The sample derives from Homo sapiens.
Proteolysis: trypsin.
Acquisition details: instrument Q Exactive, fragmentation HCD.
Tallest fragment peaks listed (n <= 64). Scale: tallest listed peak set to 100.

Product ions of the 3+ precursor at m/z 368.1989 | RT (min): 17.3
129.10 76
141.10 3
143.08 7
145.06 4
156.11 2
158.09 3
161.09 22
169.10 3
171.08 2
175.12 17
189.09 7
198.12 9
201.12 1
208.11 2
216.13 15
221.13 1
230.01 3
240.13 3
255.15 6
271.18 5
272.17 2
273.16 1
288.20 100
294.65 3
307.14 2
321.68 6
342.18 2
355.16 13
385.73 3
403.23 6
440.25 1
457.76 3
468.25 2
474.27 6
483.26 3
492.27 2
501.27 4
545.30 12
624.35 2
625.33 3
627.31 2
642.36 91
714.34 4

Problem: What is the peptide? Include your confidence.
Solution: TSGSKPAADIR
ID confidence: 99%

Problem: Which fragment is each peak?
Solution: y(1) at 175.12, y(2) at 288.20, y(3) at 403.23, y(4) at 474.27, y(5) at 545.30, y(5)^2+ at 273.16, y(6) at 642.36, y(6)^2+ at 321.68, y(7)^2+ at 385.73, y(9)^2+ at 457.76, y(10)^2+ at 501.27, b(2) at 189.09, y(1)-NH3 at 158.09, y(2)-NH3 at 271.18, y(6)-H2O at 624.35, y(6)-NH3 at 625.33, y(10)-H2O^2+ at 492.27, b(2)-H2O at 171.08, a(2) at 161.09, int. PA-CO at 141.10, int. AA at 143.08, int. SG at 145.06, int. PA at 169.10, int. SK-H2O at 198.12, int. SK at 216.13, int. PAA at 240.13, int. PAAD at 355.16, int. PAADI at 468.25

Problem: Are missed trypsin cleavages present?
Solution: No.

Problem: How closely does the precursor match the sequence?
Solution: Computed m/z 368.1999, giving -2.7 ppm error.

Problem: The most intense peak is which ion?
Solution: m/z 288.20 is y(2): the last 2 residues (IR), charge 1+.

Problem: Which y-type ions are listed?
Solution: y1, y2, y3, y4, y5, y6, y7, y9 and y10.